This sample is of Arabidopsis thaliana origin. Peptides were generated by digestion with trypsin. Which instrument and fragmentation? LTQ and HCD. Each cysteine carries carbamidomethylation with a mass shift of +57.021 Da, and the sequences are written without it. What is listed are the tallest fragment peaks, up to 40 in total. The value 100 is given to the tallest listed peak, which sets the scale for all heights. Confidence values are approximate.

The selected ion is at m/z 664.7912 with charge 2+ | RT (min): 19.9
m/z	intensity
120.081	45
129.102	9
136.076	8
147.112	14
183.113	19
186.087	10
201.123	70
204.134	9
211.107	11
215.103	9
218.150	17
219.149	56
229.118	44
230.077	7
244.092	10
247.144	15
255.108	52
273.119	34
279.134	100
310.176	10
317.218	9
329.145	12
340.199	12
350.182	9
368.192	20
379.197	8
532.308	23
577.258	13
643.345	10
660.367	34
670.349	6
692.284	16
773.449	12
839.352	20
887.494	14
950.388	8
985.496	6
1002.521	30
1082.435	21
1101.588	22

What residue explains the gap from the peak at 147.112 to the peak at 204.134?
The peaks are 57.022 apart, matching glycine (G) with residue mass 57.021.

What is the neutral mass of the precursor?
1327.568 Da, i.e. (m/z − 1.00728) × 2.

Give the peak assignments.
147.112: y1 +K | 204.134: y2 +G | 577.258: y6 | 692.284: y7 +D | 1082.435: y10 +DQF | 247.144: b2 +VF | 839.352: b7 | 129.102: y1-H2O | 950.388: y9-NH3 | 219.149: a2 | 230.077: GDG internal | 120.081: immonium F

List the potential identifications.
VFDQFDSNGDGK
Match probability: 99%
Probably co-isolated: EVVDNIQSQVAK (2+), giving 218.150: y2 | 229.118: b2 | 317.218: y3 | 532.308: y5 | 660.367: y6 | 773.449: y7 | 887.494: y8 | 1002.521: y9 | 1101.588: y10